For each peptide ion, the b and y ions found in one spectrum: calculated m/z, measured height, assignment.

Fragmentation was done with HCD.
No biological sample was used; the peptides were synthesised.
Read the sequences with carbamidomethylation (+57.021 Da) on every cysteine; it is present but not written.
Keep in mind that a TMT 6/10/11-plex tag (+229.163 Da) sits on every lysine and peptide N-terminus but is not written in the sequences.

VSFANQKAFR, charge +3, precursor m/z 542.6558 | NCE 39
175.119 100 y1
322.187 9 y2
329.239 39 b1
375.745 3 y4++
393.224 11 y3
416.271 28 b2
439.774 3 y5++
496.796 4 y6++
532.314 4 y7++
563.339 36 b3
605.848 6 y8++
617.371 18 b7++
634.376 20 b4
649.364 25 y9++
652.890 13 b8++
726.424 18 b9++
748.419 9 b5
876.478 4 b6
992.584 3 y6
1063.621 2 y7
1210.689 1 y8
1297.721 4 y9

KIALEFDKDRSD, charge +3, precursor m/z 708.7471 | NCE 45
134.045 5 y1
221.077 6 y2
294.218 42 b1++
350.760 36 b2++
377.178 100 y3
386.278 59 b3++
425.235 38 y5++
442.820 15 b4++
492.205 8 y4
507.342 23 b5++
556.283 13 y7++
587.428 58 b1
638.389 13 b7++
700.512 22 b2
771.549 18 b3
849.463 36 y5
874.532 9 b9++
884.633 11 b4
1013.676 13 b5
1111.558 9 y7
1240.601 7 y8
1275.771 15 b7
1424.722 8 y10
1537.806 6 y11

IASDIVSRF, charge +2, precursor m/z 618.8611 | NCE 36
166.086 3 y1
322.187 3 y2
343.254 18 b1
409.219 3 y3
414.291 9 b2
501.323 4 b3
508.288 3 y4
536.322 23 b8++
616.350 100 b4
621.372 61 y5
729.434 50 b5
736.399 4 y6
823.431 10 y7
828.503 25 b6
894.468 38 y8
915.535 9 b7